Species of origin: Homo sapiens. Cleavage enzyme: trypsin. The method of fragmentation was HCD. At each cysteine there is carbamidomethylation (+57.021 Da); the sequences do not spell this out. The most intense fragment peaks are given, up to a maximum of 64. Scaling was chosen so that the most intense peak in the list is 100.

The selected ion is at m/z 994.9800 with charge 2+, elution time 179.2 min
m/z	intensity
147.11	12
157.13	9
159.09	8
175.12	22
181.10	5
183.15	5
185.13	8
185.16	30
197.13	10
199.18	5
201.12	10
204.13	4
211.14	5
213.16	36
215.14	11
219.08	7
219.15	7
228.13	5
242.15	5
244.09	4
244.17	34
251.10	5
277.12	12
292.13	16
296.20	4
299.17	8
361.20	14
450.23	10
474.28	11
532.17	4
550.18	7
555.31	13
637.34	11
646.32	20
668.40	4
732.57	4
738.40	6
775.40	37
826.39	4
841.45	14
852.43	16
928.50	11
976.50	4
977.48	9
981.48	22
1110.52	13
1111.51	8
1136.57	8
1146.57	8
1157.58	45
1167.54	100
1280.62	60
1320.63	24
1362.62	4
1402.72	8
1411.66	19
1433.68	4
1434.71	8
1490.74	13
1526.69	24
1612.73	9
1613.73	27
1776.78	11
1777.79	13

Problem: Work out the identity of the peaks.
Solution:
175.12 → y1
361.20 → y2
474.28 → y3
637.34 → y4
738.40 → y5
852.43 → y6
981.48 → y7
1110.52 → y8
1167.54 → y9
1280.62 → y10
1411.66 → y11
1526.69 → y12
1613.73 → y13
1776.78 → y14
213.16 → b2
185.16 → a2
244.09 → int EN
251.10 → int YS
159.09 → W immonium
1777.79 → y14 iso1

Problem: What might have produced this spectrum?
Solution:
  VLYSN[Deamidated]MLGEENTYLWR (firm, 99%)